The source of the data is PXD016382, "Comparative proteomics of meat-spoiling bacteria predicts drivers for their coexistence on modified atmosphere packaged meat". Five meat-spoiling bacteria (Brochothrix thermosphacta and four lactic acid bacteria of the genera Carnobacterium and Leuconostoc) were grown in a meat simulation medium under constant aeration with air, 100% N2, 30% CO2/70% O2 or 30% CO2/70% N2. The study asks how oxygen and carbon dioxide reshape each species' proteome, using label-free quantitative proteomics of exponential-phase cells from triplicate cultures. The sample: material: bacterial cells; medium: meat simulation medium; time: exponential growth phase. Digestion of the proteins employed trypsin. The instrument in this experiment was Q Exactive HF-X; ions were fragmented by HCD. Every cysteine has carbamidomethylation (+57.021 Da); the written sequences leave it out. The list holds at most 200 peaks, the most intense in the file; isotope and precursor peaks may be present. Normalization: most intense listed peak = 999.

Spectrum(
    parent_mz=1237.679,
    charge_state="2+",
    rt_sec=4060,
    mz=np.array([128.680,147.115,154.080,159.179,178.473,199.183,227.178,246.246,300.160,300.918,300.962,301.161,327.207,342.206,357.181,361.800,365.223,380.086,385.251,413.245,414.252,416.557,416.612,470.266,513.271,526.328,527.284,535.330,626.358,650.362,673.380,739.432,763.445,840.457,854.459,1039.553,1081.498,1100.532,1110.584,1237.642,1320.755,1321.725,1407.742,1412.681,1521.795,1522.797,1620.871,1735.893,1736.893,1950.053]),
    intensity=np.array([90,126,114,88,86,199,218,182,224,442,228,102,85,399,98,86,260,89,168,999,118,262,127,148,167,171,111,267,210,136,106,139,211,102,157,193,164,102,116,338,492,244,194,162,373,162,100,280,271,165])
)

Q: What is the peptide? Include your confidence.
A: IIDAIGGVDVNSPLAFELDGIAFK
Chance of being right: 0.99
Competing matches: -

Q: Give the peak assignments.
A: y1 at 147.115; a2 at 199.183; b2 at 227.178; internal IDA at 300.160; internal IDA 13C at 301.161; internal IGGV at 327.207; b3 at 342.206; internal DAIG at 357.181; y3 at 365.223; b4 at 413.245; b4 13C at 414.252; b5 at 526.328; y5 at 535.330; y6 at 650.362; b8 at 739.432; y7 at 763.445; b9 at 854.459; y9 at 1039.553; y10 at 1110.584; y12 at 1320.755; y13 at 1407.742; y14 at 1521.795; y14 13C at 1522.797; y15 at 1620.871; y16 at 1735.893; y16 13C at 1736.893

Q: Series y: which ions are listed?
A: y1, y3, y5, y6, y7, y9, y10, y12, y13, y14, y15 and y16.